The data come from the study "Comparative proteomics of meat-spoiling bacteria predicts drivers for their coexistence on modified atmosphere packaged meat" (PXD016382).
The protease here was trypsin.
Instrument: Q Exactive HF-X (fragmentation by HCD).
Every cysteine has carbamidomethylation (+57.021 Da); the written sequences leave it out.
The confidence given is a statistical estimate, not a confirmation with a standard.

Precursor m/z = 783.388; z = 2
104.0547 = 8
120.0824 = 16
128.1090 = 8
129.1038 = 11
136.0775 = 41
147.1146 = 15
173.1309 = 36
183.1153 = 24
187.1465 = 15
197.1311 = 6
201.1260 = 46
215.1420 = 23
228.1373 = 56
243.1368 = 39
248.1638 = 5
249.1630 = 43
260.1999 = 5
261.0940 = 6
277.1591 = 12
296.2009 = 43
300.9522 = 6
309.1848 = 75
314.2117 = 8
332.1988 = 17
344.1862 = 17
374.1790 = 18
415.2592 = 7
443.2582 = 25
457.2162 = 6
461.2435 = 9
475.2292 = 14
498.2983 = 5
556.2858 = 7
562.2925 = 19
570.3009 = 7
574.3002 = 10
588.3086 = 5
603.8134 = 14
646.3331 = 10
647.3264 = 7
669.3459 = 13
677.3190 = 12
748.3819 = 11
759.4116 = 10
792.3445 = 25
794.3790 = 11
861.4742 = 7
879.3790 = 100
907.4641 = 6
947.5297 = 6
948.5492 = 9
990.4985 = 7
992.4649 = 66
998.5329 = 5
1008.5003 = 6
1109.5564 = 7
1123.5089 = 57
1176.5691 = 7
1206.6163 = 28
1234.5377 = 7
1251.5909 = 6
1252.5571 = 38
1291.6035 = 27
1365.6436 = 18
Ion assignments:
y1 +K: 147.1146
y3 +NA: 332.1988
y4 +E: 461.2435
y5 +T: 562.2925
y6 +D: 677.3190
y7 +D: 792.3445
y8 +S: 879.3790
y9 +L: 992.4649
y10 +M: 1123.5089
y11 +E: 1252.5571
y12 +L: 1365.6436
b2 +VT: 201.1260
b3 +L: 314.2117
b4 +E: 443.2582
b5 +M: 574.3002
y1-18: 129.1038
y11-18: 1234.5377
b2-18: 183.1153
b3-18: 296.2009
b5-18: 556.2858
a2: 173.1309
a4: 415.2592
internal TL-28: 187.1465
internal TL-18: 197.1311
internal TL: 215.1420
internal LE: 243.1368
internal EM: 261.0940
internal TLE: 344.1862
internal LEM: 374.1790
internal TLEM: 475.2292
M immonium: 104.0547
Ranked matches:
#1 VTLEMLSDDTENAK, probable
Elemental formula: C64H108N16O27S
Monoisotopic mass: 1564.7291 Da
Intensity explained: 60%
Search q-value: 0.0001
Protein's organism: Carnobacterium maltaromaticum
Residues the ladder does not order: V1-T2, N12-A13